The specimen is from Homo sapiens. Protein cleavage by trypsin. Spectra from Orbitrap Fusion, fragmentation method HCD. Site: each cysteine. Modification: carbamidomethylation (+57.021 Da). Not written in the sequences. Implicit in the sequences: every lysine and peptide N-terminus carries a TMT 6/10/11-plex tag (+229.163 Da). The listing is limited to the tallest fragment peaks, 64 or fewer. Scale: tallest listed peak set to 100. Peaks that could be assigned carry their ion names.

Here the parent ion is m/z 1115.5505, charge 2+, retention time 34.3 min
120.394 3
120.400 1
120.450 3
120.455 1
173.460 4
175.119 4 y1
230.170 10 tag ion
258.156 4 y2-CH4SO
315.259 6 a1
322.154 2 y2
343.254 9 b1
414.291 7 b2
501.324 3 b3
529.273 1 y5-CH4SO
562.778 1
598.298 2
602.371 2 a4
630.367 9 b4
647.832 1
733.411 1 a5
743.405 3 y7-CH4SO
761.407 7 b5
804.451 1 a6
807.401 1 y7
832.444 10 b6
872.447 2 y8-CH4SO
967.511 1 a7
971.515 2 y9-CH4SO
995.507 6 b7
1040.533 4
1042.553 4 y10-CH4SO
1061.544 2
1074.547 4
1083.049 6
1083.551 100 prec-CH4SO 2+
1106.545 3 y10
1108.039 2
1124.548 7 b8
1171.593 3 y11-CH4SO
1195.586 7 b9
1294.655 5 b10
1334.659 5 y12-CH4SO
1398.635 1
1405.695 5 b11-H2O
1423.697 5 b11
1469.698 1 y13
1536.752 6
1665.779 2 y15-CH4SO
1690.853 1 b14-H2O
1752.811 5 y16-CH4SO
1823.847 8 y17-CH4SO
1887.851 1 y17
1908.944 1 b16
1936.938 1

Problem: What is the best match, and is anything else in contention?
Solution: IASEMAYEAVELTAAEM(ox)R
Confidence in the match: 99%
Not ruled out: -

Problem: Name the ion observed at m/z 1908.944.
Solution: m/z 1908.944 is identified as b16, representing the first 16 residues (IASEMAYEAVELTAAE), charge 1+.

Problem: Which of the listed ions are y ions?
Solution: y1, y2, y7, y10, y13 and y17.

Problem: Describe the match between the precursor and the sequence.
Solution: Calc. m/z 1115.5503, error +0.2 ppm.